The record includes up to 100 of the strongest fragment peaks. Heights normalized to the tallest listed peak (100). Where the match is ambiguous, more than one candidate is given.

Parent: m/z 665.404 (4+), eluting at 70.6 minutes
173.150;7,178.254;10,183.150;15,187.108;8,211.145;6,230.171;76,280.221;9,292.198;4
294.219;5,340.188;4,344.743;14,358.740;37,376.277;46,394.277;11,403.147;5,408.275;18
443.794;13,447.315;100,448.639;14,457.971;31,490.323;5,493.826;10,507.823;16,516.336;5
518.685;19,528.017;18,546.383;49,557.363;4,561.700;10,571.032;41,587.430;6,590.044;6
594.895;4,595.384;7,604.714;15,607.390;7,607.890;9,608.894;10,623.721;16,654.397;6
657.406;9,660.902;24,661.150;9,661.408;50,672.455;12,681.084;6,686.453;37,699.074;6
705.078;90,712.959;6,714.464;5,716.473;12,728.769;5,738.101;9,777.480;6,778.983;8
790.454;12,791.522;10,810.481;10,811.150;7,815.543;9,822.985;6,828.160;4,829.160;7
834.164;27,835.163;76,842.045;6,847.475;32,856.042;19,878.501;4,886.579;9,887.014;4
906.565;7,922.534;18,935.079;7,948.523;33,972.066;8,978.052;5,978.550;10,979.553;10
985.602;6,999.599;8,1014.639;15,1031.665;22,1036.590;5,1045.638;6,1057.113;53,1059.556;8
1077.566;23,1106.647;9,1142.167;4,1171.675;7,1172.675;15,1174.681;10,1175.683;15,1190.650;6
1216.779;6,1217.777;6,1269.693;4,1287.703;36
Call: [TMT6plex]-K[TMT6plex]EVAQK[TMT6plex]PIETGEDVAK[TMT6plex], 99%
Modifications: a TMT 6/10/11-plex tag on the N-terminus, a TMT 6/10/11-plex tag on K1, a TMT 6/10/11-plex tag on K6 and a TMT 6/10/11-plex tag on K16
Bonds covered: 15 of 15
Protein: Uncharacterized protein (Dhaf_1039, B8FZM5)
Taxon: Desulfitobacterium hafniense
Neutral mass: 2657.587 Da
Peptide ends: one end was not made by the enzyme
Explained peaks:
| m/z | ion |
|---|---|
| 183.15 | internal PI-CO |
| 211.15 | internal PI |
| 230.17 | cleaved tag |
| 294.22 | b(1)++ |
| 340.19 | internal PIE |
| 358.74 | b(2)++ |
| 376.28 | y(1) |
| 403.15 | internal TGED |
| 408.28 | b(3)++ |
| 443.79 | b(4)++ |
| 447.32 | y(2) |
| 457.97 | b(6)+++ |
| 490.32 | b(7)+++ |
| 507.82 | b(5)++ |
| 528.02 | b(8)+++ |
| 546.38 | y(3) |
| 557.36 | internal AQK[TMT6plex] |
| 571.03 | b(9)+++ |
| 587.43 | b(1) |
| 604.71 | b(10)+++ |
| 623.72 | b(11)+++ |
| 660.90 | precursor-H2O++++ |
| 661.15 | precursor-NH3++++ |
| 661.41 | y(4) |
| 686.45 | b(6)++ |
| 705.08 | b(13)+++ |
| 716.47 | b(2) |
| 738.10 | b(14)+++ |
| 790.45 | y(5) |
| 791.52 | b(8)++ |
| 815.54 | b(3) |
| 822.99 | y(11)++ |
| 847.48 | y(6) |
| 856.04 | b(9)++ |
| 878.50 | y(12)-NH3++ |
| 886.58 | b(4) |
| 887.01 | y(12)++ |
| 906.57 | b(10)++ |
| 922.53 | y(13)++ |
| 935.08 | b(11)++ |
| 948.52 | y(7) |
| 972.07 | y(14)++ |
| 999.60 | b(12)++ |
| 1014.64 | b(5) |
| 1036.59 | y(15)++ |
| 1057.11 | b(13)++ |
| 1059.56 | y(8)-H2O |
| 1077.57 | y(8) |
| 1106.65 | b(14)++ |
| 1142.17 | b(15)++ |
| 1190.65 | y(9) |
| 1269.69 | y(10)-H2O |
| 1287.70 | y(10) |

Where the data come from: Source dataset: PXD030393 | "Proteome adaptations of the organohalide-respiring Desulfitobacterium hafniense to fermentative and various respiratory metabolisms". The sample was obtained from Desulfitobacterium hafniense DCB-2. Sample conditions: strain: DCB-2; material: cells; extract: OFF-Gel peptide fraction; fraction: 03. The digesting enzyme was trypsin. MS/MS on Orbitrap Fusion Lumos, fragmentation by HCD.